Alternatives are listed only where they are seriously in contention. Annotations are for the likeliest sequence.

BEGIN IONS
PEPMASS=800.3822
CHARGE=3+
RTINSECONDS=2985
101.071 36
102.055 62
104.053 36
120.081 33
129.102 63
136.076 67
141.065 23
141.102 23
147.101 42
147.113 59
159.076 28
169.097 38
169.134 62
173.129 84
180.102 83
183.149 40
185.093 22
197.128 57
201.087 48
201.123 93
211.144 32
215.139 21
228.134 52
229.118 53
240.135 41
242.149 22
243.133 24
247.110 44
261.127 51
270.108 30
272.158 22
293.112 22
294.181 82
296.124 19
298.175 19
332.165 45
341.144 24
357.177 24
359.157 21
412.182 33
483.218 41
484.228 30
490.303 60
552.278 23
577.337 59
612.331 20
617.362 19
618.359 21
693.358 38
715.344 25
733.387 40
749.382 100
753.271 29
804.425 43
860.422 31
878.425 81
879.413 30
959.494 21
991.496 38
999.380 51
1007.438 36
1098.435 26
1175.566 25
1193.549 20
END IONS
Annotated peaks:
147.113: y1
294.181: y2
197.128: y3^2+
490.303: y4
577.337: y5
749.382: y7
878.425: y8
229.118: b2
129.102: y1-H2O
860.422: y8-H2O
201.123: a2
298.175: int TPV
102.055: imm. E
104.053: imm. M
120.081: imm. F
136.076: imm. Y
Top hit: IDTPVYTTDMAAELEGDSPVFK
Certainty: probable
Other contenders: nothing close
Elemental formula: C106H163N23O38S
Matched intensity: 37%
Cleavages seen: 8 of 21
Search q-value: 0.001
Precursor neutral mass: 2398.125 Da

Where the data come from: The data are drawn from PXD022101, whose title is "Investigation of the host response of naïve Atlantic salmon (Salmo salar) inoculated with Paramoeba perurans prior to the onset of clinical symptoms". Sample from Salmo salar. Sample conditions: material: blood serum. Digest: trypsin. Instrument: Q Exactive, HCD.